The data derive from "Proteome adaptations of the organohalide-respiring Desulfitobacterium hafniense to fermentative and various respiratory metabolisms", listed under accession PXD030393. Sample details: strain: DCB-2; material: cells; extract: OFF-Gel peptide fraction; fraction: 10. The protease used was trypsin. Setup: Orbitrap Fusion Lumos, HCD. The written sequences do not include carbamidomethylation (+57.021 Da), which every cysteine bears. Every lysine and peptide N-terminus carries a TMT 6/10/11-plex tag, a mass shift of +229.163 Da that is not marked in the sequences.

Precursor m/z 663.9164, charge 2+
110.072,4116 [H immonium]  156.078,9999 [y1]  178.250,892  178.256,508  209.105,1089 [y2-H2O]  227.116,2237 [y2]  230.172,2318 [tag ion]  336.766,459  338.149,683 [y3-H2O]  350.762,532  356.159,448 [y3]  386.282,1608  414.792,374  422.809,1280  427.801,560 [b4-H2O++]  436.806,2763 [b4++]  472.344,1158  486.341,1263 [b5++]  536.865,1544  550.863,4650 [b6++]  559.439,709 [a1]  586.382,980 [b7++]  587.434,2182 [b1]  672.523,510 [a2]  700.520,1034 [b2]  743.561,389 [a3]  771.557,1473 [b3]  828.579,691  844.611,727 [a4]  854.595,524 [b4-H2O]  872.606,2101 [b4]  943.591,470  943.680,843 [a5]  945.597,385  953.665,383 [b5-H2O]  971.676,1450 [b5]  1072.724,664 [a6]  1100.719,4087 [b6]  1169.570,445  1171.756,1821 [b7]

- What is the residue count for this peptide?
  Peptide length = 8 residues.

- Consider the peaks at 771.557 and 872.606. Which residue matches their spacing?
  Between the peaks lies a gap of 101.049, matching threonine (T), for which the residue mass is 101.048.

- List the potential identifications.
  KIATVEAH
Est. probability: 99%

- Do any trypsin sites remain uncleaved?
  Cleavage did not occur after K1; the total is 1.